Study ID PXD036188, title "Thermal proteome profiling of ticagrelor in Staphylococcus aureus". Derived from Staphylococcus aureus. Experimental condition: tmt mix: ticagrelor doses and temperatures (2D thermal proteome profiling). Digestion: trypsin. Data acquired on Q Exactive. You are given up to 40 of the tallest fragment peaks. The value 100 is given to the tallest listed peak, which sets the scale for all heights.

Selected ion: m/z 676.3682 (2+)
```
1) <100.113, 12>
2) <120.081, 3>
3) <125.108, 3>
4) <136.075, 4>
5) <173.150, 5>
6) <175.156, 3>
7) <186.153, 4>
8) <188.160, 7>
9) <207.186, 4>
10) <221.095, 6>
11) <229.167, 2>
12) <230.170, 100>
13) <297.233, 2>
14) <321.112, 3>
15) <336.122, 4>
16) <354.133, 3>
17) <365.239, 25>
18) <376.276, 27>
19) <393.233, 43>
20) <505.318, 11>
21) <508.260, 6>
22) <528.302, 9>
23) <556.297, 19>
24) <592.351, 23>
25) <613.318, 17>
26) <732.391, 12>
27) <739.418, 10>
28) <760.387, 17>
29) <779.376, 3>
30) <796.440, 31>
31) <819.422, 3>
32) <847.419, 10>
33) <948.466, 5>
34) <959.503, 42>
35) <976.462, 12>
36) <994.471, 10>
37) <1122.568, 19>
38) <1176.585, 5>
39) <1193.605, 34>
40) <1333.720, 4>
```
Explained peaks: {"y(1)+ +K(tmt)": 376.28, "y(2)+ +E": 505.32, "y(3)+ +S": 592.35, "y(4)+ +F": 739.42, "y(5)+ +G": 796.44, "y(6)+ +Y": 959.50, "b(1)+ +(tmt)-Y": 393.23, "b(2)+ +Y": 556.30, "b(3)+ +G": 613.32, "b(4)+ +F": 760.39, "b(5)+ +S": 847.42, "b(6)+ +E": 976.46, "a(1)+": 365.24, "a(2)+": 528.30, "a(4)+": 732.39, "a(5)+": 819.42, "a(6)+": 948.47, "imm. F": 120.08, "imm. Y": 136.08, "intact tag": 230.17}
Match: (tmt)-YYGFSEK(tmt)
Probability: 99%
Chemical formula: C59[13C]8H96N10[15N]2O17
Calculated monoisotopic mass: 1350.7225 Da
Bond coverage: 6 of 6
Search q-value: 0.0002
Organism: Staphylococcus aureus
Precursor neutral mass: 1350.722 Da
Stretches of unproven order: none